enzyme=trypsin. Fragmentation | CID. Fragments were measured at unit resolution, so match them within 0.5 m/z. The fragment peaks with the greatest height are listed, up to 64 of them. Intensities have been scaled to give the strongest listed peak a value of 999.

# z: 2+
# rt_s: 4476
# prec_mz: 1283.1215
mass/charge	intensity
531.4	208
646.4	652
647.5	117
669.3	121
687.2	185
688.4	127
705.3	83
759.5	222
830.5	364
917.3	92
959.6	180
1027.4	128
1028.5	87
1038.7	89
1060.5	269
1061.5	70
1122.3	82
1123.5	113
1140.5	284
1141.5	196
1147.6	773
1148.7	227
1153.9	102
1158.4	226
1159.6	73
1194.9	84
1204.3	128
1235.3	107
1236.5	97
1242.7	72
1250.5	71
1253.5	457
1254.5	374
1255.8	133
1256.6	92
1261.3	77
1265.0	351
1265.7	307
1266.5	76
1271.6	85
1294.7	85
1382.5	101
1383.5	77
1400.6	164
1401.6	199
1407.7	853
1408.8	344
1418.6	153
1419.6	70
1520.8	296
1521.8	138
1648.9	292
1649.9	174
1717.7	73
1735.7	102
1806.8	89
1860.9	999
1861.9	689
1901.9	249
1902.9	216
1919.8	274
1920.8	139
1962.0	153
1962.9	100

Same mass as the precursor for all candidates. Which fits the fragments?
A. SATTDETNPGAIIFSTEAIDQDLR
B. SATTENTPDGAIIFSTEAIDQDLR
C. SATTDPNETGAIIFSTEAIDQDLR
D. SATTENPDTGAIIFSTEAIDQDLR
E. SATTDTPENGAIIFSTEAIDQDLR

Best fit: B

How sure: very strong, 99%
Identified fragments: 531.4 is y4, 646.4 is y5, 647.5 is y5 isotope, 687.2 is b7-H2O, 705.3 is b7, 759.5 is y6, 830.5 is y7, 917.3 is b9, 959.6 is y8, 1027.4 is b11-H2O, 1038.7 is y19++, 1060.5 is y9, 1061.5 is y9 isotope, 1140.5 is b12-H2O, 1147.6 is y10, 1148.7 is y10 isotope, 1153.9 is y21++, 1158.4 is b12, 1204.3 is y22++, 1253.5 is b13-H2O, 1254.5 is b13-H2O isotope, 1271.6 is b13, 1294.7 is y11, 1400.6 is b14-H2O, 1401.6 is b14-NH3, 1407.7 is y12, 1408.8 is y12 isotope, 1418.6 is b14, 1419.6 is b14 isotope, 1520.8 is y13, 1521.8 is y13 isotope, 1648.9 is y15, 1649.9 is y15 isotope, 1717.7 is b17-H2O, 1735.7 is b17, 1806.8 is b18, 1860.9 is y17, 1861.9 is y17 isotope, 1901.9 is b19-H2O, 1919.8 is b19, 1920.8 is b19 isotope, 1962.0 is y18, 1962.9 is y18 isotope